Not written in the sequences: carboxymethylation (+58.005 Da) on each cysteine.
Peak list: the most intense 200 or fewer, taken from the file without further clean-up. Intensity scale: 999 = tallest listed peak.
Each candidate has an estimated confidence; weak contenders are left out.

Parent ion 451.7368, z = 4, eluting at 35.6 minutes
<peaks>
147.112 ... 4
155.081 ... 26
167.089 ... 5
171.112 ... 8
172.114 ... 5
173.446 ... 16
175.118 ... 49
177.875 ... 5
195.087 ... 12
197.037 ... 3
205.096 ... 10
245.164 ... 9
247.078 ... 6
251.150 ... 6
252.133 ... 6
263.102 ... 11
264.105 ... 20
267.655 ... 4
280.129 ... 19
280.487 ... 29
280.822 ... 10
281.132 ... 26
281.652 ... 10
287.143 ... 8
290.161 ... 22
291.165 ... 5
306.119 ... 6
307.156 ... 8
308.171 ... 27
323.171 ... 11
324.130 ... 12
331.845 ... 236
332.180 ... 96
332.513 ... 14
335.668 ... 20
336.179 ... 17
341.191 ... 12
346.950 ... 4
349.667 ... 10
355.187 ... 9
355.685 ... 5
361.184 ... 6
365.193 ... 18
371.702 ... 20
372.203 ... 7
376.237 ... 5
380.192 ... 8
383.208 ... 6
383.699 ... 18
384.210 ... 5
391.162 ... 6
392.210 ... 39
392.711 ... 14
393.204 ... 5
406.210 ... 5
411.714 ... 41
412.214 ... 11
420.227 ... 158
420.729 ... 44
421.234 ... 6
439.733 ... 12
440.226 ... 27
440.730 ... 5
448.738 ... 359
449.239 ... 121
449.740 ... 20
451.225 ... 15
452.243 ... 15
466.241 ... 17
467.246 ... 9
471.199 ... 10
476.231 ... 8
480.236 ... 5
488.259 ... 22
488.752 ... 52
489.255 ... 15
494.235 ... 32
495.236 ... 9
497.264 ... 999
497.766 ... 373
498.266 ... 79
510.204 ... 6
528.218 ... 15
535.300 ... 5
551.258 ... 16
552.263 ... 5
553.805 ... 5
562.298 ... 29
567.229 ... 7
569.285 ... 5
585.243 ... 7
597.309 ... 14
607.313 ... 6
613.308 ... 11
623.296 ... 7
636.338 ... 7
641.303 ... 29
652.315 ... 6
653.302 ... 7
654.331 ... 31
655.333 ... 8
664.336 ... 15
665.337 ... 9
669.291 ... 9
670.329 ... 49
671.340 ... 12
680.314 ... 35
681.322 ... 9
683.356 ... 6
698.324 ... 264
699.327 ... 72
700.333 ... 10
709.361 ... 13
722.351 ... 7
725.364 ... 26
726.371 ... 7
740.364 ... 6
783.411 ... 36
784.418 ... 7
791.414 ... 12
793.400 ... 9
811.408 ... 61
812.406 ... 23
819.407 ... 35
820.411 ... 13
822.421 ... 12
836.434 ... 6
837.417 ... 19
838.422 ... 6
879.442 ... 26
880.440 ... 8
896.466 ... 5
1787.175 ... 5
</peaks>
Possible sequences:
#1 GLHGEFGLPGPAGPRGER | 99%
Modified residues: none | Formula: C79H122N26O23 | Theoretical neutral mass: 1802.9176 Da | Mass error: +0.3 ppm | Backbone bonds with an ion: 13 of 17 | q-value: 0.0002 | Protein's organism: Homo sapiens | Observed mass: 1802.918 Da | Residues the ladder does not order: G1-L2, G13-R15, G16-E17
Annotated peaks:
497.26  y10++
497.77  y10++ 13C
448.74  y9++
698.32  b7
331.85  y10+++
420.23  y8++
449.24  y9++ 13C
332.18  y10+++ 13C
498.27  y10++ 13C2
699.33  b7 13C
811.41  b8
488.75  y10-NH3++
175.12  y1
670.33  a7
420.73  y8++ 13C
411.71  y8-NH3++
783.41  a8
680.31  b7-H2O
494.24  b5
654.33  y6-NH3
280.49  y8+++
641.30  b6
308.17  b3
440.23  y9-NH3++
725.36  y7-NH3
155.08  internal PG
879.44  y9-NH3
812.41  b8 13C
488.26  y10-H2O++
290.16  b3-H2O
449.74  y9++ 13C2
371.70  y7++
365.19  b4
466.24  a5
336.18  y6++
489.26  y10-NH3++ 13C
332.51  y10+++ 13C2
597.31  y5-NH3
822.42  y8-NH3
439.73  y9-H2O++
195.09  internal HG
324.13  internal HGE
613.31  a6
412.21  y8-NH3++ 13C
323.17  internal PGPA
700.33  b7 13C2
280.82  y8+++ 13C
471.20  internal HGEF
349.67  b7++
205.10  internal FG
467.25  a5 13C
681.32  b7-H2O 13C
793.40  b8-H2O
495.24  b5 13C
171.11  b2
655.33  y6-NH3 13C
380.19  internal PGPAG
880.44  y9-NH3 13C
726.37  y7-NH3 13C
623.30  b6-H2O
784.42  a8 13C
372.20  y7++ 13C
361.18  y3
391.16  internal GEFG
306.12  internal HGE-H2O
740.36  y15-NH3++
251.15  internal LH
252.13  internal PGP
421.23  y8++ 13C2
553.81  y11++
896.47  y9
406.21  b8++
291.17  b3-H2O 13C
440.73  y9-NH3++ 13C

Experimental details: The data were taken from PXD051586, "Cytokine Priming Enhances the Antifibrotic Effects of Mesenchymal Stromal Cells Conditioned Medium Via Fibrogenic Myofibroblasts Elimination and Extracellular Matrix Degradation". The sample originates from Homo sapiens. The study tests whether conditioned medium from human adipose-derived mesenchymal stromal cells promotes fibrosis resolution in vitro, and whether cytokine priming of the cells enhances this effect. The secreted proteome of resting and cytokine-primed stromal cell conditioned medium from four donors was profiled by label-free LC-MS/MS. Conditions of this sample: strain: adipose-derived mesenchymal stromal cells; material: conditioned medium; treatment: none (resting); extract: proteins retained on 3 kDa filter. The digest was prepared with trypsin. Acquired on Orbitrap Fusion.